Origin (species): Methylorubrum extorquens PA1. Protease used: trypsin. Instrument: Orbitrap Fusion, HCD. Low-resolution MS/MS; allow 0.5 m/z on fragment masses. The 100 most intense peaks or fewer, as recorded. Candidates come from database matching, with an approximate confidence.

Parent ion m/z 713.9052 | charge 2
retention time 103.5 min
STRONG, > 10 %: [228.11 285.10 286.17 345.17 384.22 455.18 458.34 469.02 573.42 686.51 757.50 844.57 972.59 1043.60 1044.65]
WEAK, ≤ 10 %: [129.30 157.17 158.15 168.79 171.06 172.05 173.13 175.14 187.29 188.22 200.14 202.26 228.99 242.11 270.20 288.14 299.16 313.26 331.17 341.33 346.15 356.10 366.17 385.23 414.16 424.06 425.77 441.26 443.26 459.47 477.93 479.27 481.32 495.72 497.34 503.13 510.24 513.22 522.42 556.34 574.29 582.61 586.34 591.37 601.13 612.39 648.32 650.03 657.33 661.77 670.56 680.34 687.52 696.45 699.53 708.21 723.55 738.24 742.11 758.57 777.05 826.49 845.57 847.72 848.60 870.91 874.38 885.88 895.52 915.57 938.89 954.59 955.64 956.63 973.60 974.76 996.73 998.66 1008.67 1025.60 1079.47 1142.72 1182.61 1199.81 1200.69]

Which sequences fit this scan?
[+43.0058]-AIGVAQSALDIGLR, probable, 90%

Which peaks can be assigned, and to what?
y1-H2O = 157.17; y1 = 175.14; a2 = 200.14; b2 = 228.11; y2-H2O = 270.20; b3 = 285.10; y2 = 288.14; y3 = 345.17; a4 = 356.10; b4-H2O = 366.17; b4 = 384.22; b4 iso1 = 385.23; y4-NH3 = 441.26; b5 = 455.18; y4 = 458.34; y4 iso1 = 459.47; y5-NH3 = 556.34; y5 = 573.42; y5 iso1 = 574.29; b7 = 670.56; y6 = 686.51; y6 iso1 = 687.52; y7 = 757.50; y7 iso1 = 758.57; y8 = 844.57; y8 iso1 = 845.57; y9-H2O = 954.59; y9-NH3 = 955.64; y9-NH3 iso1 = 956.63; y9 = 972.59; y9 iso1 = 973.60; y10-H2O = 1025.60; y10 = 1043.60; y10 iso1 = 1044.65; y11 = 1142.72; y12 = 1199.81; y12 iso1 = 1200.69